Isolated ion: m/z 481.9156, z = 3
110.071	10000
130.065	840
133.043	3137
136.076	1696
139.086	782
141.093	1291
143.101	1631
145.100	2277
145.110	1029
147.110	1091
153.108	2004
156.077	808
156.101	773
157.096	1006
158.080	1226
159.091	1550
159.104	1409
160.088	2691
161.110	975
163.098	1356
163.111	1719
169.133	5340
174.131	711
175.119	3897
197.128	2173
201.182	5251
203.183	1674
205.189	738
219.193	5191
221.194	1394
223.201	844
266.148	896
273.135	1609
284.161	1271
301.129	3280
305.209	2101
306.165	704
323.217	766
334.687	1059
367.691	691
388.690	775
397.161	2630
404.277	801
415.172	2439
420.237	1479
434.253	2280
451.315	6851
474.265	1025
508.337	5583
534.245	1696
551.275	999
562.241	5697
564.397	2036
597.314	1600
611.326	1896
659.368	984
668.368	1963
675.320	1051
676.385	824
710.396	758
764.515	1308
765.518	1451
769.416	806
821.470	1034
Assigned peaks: imm H 110.071 | y1 451.315 | b4 562.241 | y2 508.337 | b2 301.129 | imm C(cam) 133.043 | b3-H2O 397.161 | b3 415.172 | y3 668.368 | imm Y 136.076 | a4 534.245 | a2 273.135 | y3^2 334.687 | b5 675.320 | y4 769.416 | b6^2 388.690
Best hit: HYNFLTC[Carbamidomethyl]GK[iTRAQ8plex]
ID confidence: firm
Modifications: carbamidomethylation on C7 and an iTRAQ 8-plex tag on K9
Precursor error: -2.3 ppm
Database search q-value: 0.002
Neutral mass: 1442.725 Da
Order taken from the database: H1-Y2

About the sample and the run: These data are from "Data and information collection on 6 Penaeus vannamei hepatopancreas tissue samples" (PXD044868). The analysed material came from Penaeus vannamei. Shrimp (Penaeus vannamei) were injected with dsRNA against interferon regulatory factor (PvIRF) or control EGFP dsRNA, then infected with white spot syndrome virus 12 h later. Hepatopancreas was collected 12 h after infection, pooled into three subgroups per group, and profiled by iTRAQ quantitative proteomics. Sample details: material: hepatopancreas; treatment: white spot syndrome virus infection; time: 12 h post infection. Cleavage enzyme: trypsin. The mass spectrometer was Q Exactive HF.